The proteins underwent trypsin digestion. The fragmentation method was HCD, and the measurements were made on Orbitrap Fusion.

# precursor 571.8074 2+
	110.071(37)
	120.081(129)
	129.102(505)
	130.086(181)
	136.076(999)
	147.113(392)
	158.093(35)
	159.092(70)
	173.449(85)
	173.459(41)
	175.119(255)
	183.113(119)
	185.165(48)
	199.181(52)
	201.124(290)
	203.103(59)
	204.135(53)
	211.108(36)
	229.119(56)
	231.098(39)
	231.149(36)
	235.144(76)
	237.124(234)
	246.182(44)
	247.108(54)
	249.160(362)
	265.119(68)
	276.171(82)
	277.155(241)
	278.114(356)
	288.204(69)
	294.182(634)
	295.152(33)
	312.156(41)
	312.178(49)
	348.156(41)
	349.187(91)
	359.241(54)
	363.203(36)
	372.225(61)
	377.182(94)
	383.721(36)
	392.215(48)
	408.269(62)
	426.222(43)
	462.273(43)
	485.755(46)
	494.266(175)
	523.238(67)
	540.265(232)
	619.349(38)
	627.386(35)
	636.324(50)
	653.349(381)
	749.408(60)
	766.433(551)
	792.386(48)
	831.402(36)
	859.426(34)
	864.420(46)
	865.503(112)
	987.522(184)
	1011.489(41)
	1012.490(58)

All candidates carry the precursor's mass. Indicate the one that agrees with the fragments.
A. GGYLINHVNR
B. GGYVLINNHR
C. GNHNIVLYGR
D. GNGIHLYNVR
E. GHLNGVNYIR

B
Ion types: b and y; matched: 3 for A, 10 for B, 1 for C, 1 for D and 2 for E.

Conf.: 99%
Explained peaks:
immonium H	110.071
immonium Y	136.076
y1-NH3	158.093
y1	175.119
b3	278.114
y2-NH3	295.152
y2	312.178
a4	349.187
b4	377.182
y6 2+	383.721
y3	426.222
y4-NH3	523.238
y4	540.265
y5-NH3	636.324
y5	653.349
y6-NH3	749.408
y6	766.433
y7	865.503